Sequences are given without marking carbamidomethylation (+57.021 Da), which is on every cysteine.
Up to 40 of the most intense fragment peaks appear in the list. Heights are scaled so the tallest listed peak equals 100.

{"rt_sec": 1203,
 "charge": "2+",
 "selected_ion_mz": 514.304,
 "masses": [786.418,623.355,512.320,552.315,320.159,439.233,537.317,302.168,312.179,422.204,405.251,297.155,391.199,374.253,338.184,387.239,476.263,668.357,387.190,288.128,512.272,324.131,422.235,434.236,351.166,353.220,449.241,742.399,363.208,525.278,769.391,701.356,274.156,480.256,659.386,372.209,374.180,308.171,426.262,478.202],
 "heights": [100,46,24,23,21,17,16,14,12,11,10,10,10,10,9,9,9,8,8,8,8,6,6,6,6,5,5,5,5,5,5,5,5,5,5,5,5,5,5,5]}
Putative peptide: LKYALTYR - very strong
Modifications: none | Elemental formula: C49H78N12O12 | Calculated mass: 1026.5862 Da | Measured neutral mass: 1026.593 Da | Order not fixed by the main ion series: L1-K2, Y7-R8
Peak labels: 338.184 [y2] | 439.233 [y3] | 552.315 [y4] | 623.355 [y5] | 312.179 [y5^2+] | 786.418 [y6] | 405.251 [b3] | 422.204 [y3-17] | 769.391 [y6-17] | 449.241 [y7-17^2+] | 387.239 [b3-18]

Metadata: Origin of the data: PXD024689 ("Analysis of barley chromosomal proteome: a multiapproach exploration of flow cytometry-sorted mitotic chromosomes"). The sample originates from Hordeum vulgare. Experimental condition: strain: Morex. The proteins underwent trypsin digestion. Instrument: maXis.